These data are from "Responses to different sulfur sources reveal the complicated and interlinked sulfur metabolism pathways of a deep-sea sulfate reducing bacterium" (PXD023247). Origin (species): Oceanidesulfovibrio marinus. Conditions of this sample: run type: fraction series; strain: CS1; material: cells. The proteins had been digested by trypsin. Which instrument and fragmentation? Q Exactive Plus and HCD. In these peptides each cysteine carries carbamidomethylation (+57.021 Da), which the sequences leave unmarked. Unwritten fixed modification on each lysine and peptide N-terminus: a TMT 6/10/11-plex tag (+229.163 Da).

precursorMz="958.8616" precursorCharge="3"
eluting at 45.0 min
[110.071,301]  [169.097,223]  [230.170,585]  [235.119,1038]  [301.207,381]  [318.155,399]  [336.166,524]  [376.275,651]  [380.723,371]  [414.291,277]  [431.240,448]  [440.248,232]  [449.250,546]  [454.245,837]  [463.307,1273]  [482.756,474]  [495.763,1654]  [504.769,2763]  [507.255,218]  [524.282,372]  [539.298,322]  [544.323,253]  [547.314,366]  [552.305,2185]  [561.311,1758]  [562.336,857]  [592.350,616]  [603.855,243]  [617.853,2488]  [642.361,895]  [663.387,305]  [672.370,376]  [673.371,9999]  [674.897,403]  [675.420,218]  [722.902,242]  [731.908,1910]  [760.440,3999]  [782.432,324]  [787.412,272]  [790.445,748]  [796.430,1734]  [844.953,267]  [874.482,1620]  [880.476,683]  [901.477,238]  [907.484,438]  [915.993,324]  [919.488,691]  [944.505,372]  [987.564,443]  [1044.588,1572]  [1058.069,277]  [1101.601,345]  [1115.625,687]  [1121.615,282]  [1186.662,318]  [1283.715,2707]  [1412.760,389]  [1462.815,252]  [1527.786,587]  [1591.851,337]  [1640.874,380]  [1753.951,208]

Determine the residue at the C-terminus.
It is lysine (K).

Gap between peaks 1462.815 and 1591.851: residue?
The residue mass of glutamate (E) is 129.043, which matches the gap of 129.036.

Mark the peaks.
* 110.071 = Imm-H
* 169.097 = internal-PA
* 230.170 = cleaved tag
* 235.119 = internal-PH
* 301.207 = b1
* 318.155 = internal-PHT-H2O
* 336.166 = internal-PHT
* 376.275 = y1
* 380.723 = y5^2+
* 414.291 = b2
* 449.250 = internal-PHTI
* 454.245 = b7^2+
* 463.307 = y2
* 495.763 = b8-H2O^2+
* 504.769 = b8^2+
* 524.282 = internal-PAAGLN
* 552.305 = b9-H2O^2+
* 561.311 = b9^2+
* 562.336 = internal-PHTIL
* 592.350 = y3
* 617.853 = b10^2+
* 642.361 = y11^2+
* 663.387 = y4
* 673.371 = b5
* 675.420 = internal-PHTILL
* 722.902 = b12-H2O^2+
* 731.908 = b12^2+
* 760.440 = y5
* 796.430 = b13^2+
* 844.953 = b14^2+
* 874.482 = y6
* 880.476 = b15^2+
* 907.484 = b7
* 915.993 = b16^2+
* 944.505 = b17^2+
* 987.564 = y7
* 1044.588 = y8
* 1058.069 = b19^2+
* 1101.601 = y19^2+
* 1115.625 = y9
* 1121.615 = b9
* 1186.662 = y10
* 1283.715 = y11
* 1412.760 = y12
* 1462.815 = b12
* 1527.786 = y13
* 1591.851 = b13
* 1640.874 = y14
* 1753.951 = y15

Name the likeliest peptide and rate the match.
ALGSDPHTILLDEPAAGLNPAESK, 0.99

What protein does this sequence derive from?
ABC transporter ATP-binding protein (E8L03_13480, A0ABX6NGW8), residues 165 to 188 (other genes whose proteins hold it: 1).

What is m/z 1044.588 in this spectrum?
The peak at m/z 1044.588 is y8: the last 8 residues (GLNPAESK), charge 1+.

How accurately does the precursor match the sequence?
Theory gives m/z 958.8586; the error is then +3.1 ppm.

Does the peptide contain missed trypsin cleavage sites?
The peptide contains none.